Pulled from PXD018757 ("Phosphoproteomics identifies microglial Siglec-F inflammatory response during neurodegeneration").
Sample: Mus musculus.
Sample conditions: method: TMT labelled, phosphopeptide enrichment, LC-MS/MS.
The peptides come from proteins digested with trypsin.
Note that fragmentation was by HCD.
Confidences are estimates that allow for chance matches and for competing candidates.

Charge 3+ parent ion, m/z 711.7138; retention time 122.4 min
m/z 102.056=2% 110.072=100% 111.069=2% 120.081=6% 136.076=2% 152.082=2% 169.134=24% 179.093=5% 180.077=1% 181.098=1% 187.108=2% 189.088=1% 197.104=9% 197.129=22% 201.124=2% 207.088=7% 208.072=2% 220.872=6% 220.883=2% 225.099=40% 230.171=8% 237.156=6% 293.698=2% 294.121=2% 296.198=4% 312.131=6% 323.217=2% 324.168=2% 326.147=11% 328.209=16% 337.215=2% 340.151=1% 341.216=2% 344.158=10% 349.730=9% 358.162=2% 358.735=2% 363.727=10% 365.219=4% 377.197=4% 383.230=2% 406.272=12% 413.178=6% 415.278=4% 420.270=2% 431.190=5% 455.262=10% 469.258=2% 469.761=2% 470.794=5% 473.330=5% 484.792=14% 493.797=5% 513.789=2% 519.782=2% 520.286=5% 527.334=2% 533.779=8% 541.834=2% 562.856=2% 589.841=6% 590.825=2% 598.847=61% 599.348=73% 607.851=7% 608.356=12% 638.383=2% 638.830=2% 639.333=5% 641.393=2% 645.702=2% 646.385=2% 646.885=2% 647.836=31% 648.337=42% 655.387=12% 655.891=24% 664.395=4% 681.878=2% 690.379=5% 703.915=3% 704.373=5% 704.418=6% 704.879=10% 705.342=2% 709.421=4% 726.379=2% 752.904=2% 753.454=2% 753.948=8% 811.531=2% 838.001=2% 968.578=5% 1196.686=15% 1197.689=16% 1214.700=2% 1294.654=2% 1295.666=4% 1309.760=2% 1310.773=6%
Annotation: 344.158 = y3, 431.190 = y4, 726.379 = y7, 237.156 = b2++, 293.698 = b3++, 377.197 = b4++, 469.258 = b6++, 533.779 = b7++, 1294.654 = b9, 647.836 = b9++, 704.373 = b10++, 752.904 = b11++, 102.056 = y1-H2O, 189.088 = y2-H2O, 326.147 = y3-H2O, 413.178 = y4-H2O, 328.209 = b4-H3PO4++, 363.727 = b5-H3PO4++, 420.270 = b6-H3PO4++, 968.578 = b7-H3PO4, 484.792 = b7-H3PO4++, 1196.686 = b9-H3PO4, 598.847 = b9-H3PO4++, 638.830 = b9-H2O++, 1309.760 = b10-H3PO4, 655.387 = b10-H3PO4++, 703.915 = b11-H3PO4++, 753.454 = b12-H3PO4++, 169.134 = int. PV-CO, 187.108 = int. VS, 197.104 = int. SH-CO, 197.129 = int. PV, 207.088 = int. SH-H2O, 225.099 = int. SH, 294.121 = int. SHS-H2O, 296.198 = int. PVV, 312.131 = int. SHS, 324.168 = int. VSH, 340.151 = int. EID-H2O, 358.162 = int. EID, 383.230 = int. PVVS, 520.286 = int. PVVSH, 110.072 = imm. H, 230.171 = cleaved tag, 469.761 = b6++ M+1, 599.348 = b9-H3PO4++ M+1, 648.337 = b9++ M+1, 1197.689 = b9-H3PO4 M+1
Proposed sequence: (tmt)-SRLS(ph)AIEIDIPVVSHST (confident)
PTMs: a TMT 6/10/11-plex tag on the N-terminus and phosphorylation on S4 | Calculated mass: 2132.1081 Da | Mass error: +5.4 ppm | Share of listed intensity explained: 73% | Bond coverage: 10 of 16 | From protein: Claudin-12 (Cldn12, Q9ET43) | Taxon: Mus musculus | Precursor neutral mass: 2132.120 Da